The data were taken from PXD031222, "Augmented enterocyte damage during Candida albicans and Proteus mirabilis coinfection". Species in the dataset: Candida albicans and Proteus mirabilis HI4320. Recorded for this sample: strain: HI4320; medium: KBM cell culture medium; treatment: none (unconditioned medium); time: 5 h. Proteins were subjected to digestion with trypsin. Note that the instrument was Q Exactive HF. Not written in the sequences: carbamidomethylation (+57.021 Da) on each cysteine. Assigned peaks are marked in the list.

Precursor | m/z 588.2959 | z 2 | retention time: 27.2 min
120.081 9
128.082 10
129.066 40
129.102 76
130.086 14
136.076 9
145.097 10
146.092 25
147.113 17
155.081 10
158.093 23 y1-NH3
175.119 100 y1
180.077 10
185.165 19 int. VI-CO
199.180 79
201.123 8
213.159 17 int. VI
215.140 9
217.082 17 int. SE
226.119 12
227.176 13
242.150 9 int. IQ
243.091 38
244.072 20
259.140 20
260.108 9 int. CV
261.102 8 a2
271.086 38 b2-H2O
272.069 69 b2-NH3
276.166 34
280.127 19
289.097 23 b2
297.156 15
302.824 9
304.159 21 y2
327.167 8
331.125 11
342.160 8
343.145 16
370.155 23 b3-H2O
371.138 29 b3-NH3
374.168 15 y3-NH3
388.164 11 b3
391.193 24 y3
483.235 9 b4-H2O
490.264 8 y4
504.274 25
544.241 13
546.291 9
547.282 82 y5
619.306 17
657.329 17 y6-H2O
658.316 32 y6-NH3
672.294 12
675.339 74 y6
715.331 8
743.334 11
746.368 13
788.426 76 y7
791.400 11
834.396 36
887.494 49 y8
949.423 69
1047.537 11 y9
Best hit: QCVIQGVSER, probability 99%
Modified residues: only the fixed ones; Elemental formula: C47H82N16O17S; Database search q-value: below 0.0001; Source protein: Anti-sigma factor antagonist (PMI3659, B4EXK9); Position in protein: 71-80; Order taken from the database: none
Further peaks fit a co-eluting peptide: LIDSQDVETR [z=2] - 227.18 = b2, 276.17 = y2, 504.27 = y4, 619.31 = y5, 834.40 = y7, 949.42 = y8